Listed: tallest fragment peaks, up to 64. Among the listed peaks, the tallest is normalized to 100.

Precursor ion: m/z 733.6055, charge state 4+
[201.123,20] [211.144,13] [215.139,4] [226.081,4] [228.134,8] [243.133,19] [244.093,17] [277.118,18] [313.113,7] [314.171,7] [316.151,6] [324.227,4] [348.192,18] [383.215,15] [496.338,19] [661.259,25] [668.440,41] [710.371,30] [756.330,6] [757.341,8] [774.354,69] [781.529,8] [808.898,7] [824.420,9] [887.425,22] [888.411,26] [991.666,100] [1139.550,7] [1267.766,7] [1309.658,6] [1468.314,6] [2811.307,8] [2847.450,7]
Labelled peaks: 314.171 [internal IEA], 316.151 [internal ESV], 383.215 [y3], 661.259 [b6], 710.371 [y6-CH4SO], 756.330 [b7-H2O], 757.341 [y6-NH3], 824.420 [y7-CH4SO], 887.425 [b8], 888.411 [y7], 1309.658 [y12-CH4SO]
ID: GHSYSEIINESVIEAVDSLNPFM(+15.99)HAR (55%); alternatively something unlisted (45%)

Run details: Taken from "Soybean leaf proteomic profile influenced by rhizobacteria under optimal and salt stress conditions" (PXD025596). organism=Glycine max. Experimental condition: material: leaf; setting: growth chamber, vermiculite; time: 28 days after planting. The proteins underwent trypsin digestion. Data acquired on Q Exactive HF.